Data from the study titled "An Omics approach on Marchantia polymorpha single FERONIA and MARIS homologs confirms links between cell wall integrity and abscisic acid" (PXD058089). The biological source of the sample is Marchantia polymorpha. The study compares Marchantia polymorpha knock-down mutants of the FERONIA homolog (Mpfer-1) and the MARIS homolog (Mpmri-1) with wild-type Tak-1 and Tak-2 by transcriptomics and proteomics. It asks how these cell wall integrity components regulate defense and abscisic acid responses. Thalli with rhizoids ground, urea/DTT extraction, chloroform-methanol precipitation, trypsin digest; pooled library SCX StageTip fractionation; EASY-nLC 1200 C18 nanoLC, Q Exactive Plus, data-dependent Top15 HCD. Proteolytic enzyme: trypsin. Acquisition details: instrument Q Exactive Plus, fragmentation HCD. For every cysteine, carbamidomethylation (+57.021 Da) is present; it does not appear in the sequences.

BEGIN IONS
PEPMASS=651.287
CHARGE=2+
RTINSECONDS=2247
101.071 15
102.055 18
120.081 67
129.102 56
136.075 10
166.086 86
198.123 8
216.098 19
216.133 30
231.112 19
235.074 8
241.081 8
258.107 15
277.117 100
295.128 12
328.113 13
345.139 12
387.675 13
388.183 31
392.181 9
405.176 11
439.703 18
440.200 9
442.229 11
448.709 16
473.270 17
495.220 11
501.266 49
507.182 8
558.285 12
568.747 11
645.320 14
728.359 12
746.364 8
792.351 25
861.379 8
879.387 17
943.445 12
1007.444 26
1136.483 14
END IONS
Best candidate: SKGDIGSM[Oxidation]SQEF (0.99)
Formula: C53H84N14O22S; Backbone bonds with an ion: 9 of 11; Source protein: Histone H2A (AXG93_1629s1020, A0A176WE44); Location: 128-139; Protein's organism: Marchantia polymorpha; Precursor neutral mass: 1300.559 Da; Residues the ladder does not order: S1-K2, G3-D4
Fragment matches: 101.071 = immonium Q, 102.055 = immonium E, 120.081 = immonium F, 166.086 = y1, 198.123 = b2-H2O, 216.098 = internal SQ, 216.133 = b2, 235.074 = internal SM[Oxidation], 258.107 = internal QE, 277.117 = y2-H2O, 295.128 = y2, 345.139 = internal SQE, 387.675 = b8-H2O++, 388.183 = b4, 405.176 = y3-H2O, 440.200 = b9++, 473.270 = a5, 495.220 = b10-H2O++, 501.266 = b5, 558.285 = b6, 568.747 = b11++, 645.320 = b7, 728.359 = b8-CH4SO, 792.351 = b8, 861.379 = b9-H2O, 879.387 = b9, 943.445 = b10-CH4SO, 1007.444 = b10, 1136.483 = b11